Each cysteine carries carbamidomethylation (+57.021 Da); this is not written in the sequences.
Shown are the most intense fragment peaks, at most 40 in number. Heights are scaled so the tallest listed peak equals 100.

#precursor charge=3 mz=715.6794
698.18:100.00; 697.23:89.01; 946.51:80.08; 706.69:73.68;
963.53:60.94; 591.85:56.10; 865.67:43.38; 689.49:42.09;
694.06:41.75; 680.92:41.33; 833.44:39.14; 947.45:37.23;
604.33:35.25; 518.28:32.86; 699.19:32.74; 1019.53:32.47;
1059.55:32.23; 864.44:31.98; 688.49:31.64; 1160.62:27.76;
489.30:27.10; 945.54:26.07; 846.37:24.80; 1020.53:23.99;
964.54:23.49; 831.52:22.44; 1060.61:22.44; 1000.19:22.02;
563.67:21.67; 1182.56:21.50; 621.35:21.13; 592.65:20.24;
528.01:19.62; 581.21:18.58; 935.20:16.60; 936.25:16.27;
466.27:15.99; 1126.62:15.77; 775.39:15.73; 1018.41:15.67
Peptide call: no reliable match

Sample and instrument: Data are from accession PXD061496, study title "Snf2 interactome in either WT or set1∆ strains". Material from Saccharomyces cerevisiae was analysed. Recorded for this sample: material: Snf2-GFP affinity purification; extract: GFP nanobody pull-down, in-gel trypsin digest. Proteins were proteolysed with trypsin. Instrument | Orbitrap Fusion. The fragment scans are low resolution (about ±0.5 m/z).